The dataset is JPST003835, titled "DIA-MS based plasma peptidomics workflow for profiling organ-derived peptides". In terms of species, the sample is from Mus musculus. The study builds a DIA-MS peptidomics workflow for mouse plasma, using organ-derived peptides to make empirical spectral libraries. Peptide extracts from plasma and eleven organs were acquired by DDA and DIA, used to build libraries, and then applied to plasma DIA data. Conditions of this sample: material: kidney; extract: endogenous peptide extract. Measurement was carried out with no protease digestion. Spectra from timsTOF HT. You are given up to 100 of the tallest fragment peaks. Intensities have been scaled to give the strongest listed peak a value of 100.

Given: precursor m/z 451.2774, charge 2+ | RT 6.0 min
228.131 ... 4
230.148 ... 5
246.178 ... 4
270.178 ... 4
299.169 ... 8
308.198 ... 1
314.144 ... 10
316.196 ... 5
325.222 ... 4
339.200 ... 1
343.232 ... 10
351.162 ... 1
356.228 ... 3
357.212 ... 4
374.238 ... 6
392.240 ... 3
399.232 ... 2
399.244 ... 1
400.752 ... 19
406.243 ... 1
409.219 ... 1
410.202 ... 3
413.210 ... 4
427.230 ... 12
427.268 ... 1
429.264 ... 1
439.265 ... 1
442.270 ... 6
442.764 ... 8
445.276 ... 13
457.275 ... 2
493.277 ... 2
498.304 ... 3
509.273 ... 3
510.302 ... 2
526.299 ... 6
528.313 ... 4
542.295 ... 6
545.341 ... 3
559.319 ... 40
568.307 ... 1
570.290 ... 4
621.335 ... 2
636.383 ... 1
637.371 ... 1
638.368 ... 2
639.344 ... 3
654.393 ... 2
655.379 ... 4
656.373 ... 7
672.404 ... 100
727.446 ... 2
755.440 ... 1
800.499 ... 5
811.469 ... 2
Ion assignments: 246.18 -> y2 +VK | 374.24 -> y3 +Q | 445.28 -> y4 +A | 559.32 -> y5 +N | 672.40 -> y6 +L | 800.50 -> y7 +K | 400.75 -> y7(2+) | 230.15 -> b2 +TK | 343.23 -> b3 +L | 457.28 -> b4 +N | 528.31 -> b5 +A | 656.37 -> b6 +Q | 755.44 -> b7 +V | 356.23 -> y3-18 | 357.21 -> y3-17 | 427.27 -> y4-18 | 542.30 -> y5-17 | 655.38 -> y6-17 | 392.24 -> y7-17(2+) | 325.22 -> b3-18 | 439.27 -> b4-18 | 510.30 -> b5-18 | 638.37 -> b6-18 | 639.34 -> b6-17 | 727.45 -> a7 | 442.27 -> precursor-18(2+) | 442.76 -> precursor-17(2+) | 299.17 -> int LNA | 314.14 -> int NAQ | 413.21 -> int NAQV | 427.23 -> int LNAQ
Matches:
1. TKLNAQVK (confidence 0.99)
Modifications: none; Elemental formula: C39H72N12O12; Error: +1.1 ppm; Intensity explained: 85%; Bonds covered: 7 of 7; From protein: Villin-1 (Vil1, Q62468); Protein's organism: Mus musculus; Observed mass: 900.540 Da; Residues the ladder does not order: none